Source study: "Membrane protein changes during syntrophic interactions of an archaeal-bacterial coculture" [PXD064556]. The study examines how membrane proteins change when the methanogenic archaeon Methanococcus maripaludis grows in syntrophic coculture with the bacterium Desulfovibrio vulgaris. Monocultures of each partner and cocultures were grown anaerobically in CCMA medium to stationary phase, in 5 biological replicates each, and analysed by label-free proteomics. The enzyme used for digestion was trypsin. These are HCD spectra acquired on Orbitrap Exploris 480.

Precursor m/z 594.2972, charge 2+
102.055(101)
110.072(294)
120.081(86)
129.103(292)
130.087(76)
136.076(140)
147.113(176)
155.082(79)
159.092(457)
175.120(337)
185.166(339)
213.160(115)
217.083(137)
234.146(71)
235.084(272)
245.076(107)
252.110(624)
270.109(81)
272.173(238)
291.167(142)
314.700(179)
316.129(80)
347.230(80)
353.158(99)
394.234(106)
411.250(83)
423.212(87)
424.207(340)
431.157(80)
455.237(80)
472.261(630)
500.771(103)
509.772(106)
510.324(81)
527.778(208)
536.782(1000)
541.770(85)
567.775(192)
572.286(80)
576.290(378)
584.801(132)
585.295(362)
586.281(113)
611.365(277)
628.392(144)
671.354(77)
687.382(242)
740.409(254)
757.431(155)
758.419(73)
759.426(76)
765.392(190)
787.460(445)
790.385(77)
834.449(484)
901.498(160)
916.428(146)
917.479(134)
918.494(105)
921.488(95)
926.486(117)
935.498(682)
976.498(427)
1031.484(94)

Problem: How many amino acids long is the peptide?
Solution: Peptide length = 9 residues.

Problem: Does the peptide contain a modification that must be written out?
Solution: No.

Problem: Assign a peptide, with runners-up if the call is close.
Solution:
  DEWETVRPR, firm, 99%

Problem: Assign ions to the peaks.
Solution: E immonium at 102.055 | W immonium at 159.092 | y1 at 175.120 | a2 at 217.083 | b2 at 245.076 | y2 at 272.173 | y5^2 at 314.700 | y3-NH3 at 411.250 | b3 at 431.157 | y7^2 at 472.261 | y8-H2O^2 at 527.778 | y8^2 at 536.782 | precursor-H2O^2 at 585.295 | y5-NH3 at 611.365 | y5 at 628.392 | y6-NH3 at 740.409 | y6 at 757.431 | b7 at 916.428 | y7-NH3 at 926.486

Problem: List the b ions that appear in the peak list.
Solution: b2, b3 and b7.

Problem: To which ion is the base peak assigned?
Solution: The ion at m/z 536.782 is y8^2, corresponding to the last 8 residues (EWETVRPR), charge 2+.